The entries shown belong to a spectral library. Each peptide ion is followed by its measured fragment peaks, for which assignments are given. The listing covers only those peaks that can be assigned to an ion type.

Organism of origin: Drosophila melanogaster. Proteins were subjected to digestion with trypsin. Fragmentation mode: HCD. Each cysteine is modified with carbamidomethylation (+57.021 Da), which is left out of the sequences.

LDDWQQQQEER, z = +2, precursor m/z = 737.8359
159.092:88% <imm. W>
175.120:91% <y1>
304.162:54% <y2>
344.146:86% <b3>
689.324:58% <y5>
817.385:100% <y6>
945.444:88% <y7>
Confidence: confident

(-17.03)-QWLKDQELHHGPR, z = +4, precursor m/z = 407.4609
110.072:87% <imm. H>
159.092:18% <imm. W>
175.120:49% <y1>
215.140:67% <internal EL-CO>
233.631:45% <y4++>
242.188:14% <internal LK>
243.135:36% <internal EL>
244.094:14% <internal DQ>
270.125:100% <a2>
272.173:14% <y2>
280.109:21% <b2-H2O>
298.121:26% <b2>
329.195:79% <y3>
358.703:14% <y6++>
414.220:14% <y7-H2O++>
466.254:96% <y4>
478.742:23% <y8-NH3++>
544.768:53% <y9++>
603.313:29% <y5>
608.815:20% <y10++>
Confidence: confident

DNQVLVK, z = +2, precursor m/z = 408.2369
101.072:14% <imm. Q>
129.103:45% <y1-H2O>
130.087:52% <y1-NH3>
147.114:100% <y1>
185.166:14% <internal VL-CO>
202.083:9% <a2>
212.068:14% <b2-H2O>
213.052:20% <b2-NH3>
213.161:15% <internal VL>
228.135:9% <internal QV>
230.078:21% <b2>
246.182:56% <y2>
341.111:11% <b3-NH3>
341.220:11% <internal QVL>
358.137:20% <b3>
359.267:58% <y3>
440.179:15% <b4-NH3>
457.206:11% <b4>
458.336:32% <y4>
569.368:24% <y5-NH3>
586.395:24% <y5>
Confidence: confident